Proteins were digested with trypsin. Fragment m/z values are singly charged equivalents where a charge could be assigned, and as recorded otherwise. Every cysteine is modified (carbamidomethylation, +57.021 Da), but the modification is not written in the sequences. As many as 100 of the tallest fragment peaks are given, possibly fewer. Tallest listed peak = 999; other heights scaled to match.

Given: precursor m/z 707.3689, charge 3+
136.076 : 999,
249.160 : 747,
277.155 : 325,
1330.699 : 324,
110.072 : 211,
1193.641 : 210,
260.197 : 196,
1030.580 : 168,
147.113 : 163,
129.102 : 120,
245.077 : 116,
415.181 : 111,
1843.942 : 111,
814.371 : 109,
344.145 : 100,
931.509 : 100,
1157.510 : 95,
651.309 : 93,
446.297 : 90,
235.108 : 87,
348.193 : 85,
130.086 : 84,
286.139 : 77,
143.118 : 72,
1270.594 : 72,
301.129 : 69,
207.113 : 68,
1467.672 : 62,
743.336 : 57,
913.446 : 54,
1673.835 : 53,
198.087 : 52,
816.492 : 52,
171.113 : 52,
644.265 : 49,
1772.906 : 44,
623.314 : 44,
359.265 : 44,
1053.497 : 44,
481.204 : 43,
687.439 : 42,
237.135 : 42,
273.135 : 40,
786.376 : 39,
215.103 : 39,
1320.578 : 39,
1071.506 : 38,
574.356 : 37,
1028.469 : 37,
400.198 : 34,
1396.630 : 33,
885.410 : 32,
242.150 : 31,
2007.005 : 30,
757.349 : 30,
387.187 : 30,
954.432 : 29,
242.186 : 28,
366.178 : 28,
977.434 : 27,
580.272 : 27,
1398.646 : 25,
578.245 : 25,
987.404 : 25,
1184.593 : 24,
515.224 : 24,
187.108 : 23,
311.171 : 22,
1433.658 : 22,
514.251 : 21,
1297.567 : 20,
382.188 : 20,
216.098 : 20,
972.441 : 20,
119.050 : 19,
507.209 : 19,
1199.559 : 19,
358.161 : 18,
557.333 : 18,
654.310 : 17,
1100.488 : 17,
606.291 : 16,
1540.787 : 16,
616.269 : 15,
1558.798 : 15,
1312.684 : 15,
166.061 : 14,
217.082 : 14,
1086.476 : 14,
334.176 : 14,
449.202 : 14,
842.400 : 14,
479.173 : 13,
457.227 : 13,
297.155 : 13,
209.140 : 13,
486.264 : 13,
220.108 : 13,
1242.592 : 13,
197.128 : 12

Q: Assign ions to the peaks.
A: 110.07 -> imm. H | 129.10 -> y1-H2O | 130.09 -> y1-NH3 | 136.08 -> imm. Y | 143.12 -> int(AV-CO) | 147.11 -> y1 | 171.11 -> int(AV) | 187.11 -> int(SV) | 198.09 -> int(QS-H2O) | 207.11 -> int(YA-CO) | 209.14 -> int(VH-CO) | 215.10 -> int(VD) | 216.10 -> int(QS) | 217.08 -> int(DE-CO) | 235.11 -> int(YA) | 237.14 -> int(VH) | 242.15 -> int(LQ) | 242.19 -> y2-H2O | 245.08 -> int(DE) | 249.16 -> a2 | 260.20 -> y2 | 273.14 -> int(HY-CO) | 277.16 -> b2 | 286.14 -> int(AVD) | 301.13 -> int(HY) | 334.18 -> int(YAV) | 344.15 -> int(VDE) | 348.19 -> b3 | 358.16 -> int(DEL) | 359.27 -> y3 | 366.18 -> int(EVH) | 400.20 -> int(VHY) | 415.18 -> int(AVDE) | 446.30 -> y4 | 449.20 -> int(YAVD) | 457.23 -> int(VDEL) | 481.20 -> int(DEVH) | 507.21 -> int(YVDE) | 515.22 -> int(HYVD) | 557.33 -> y5-NH3 | 574.36 -> y5 | 687.44 -> y6 | 931.51 -> y8 | 1030.58 -> y9 | 1193.64 -> y10 | 1312.68 -> y11-H2O | 1330.70 -> y11 | 1433.66 -> b12 | 1540.79 -> y13-H2O | 1558.80 -> y13 | 1673.84 -> y14 | 1772.91 -> y15 | 1843.94 -> y16 | 2007.01 -> y17

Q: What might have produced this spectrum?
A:
  IYAVDEVHYVDELQSVLK: 0.99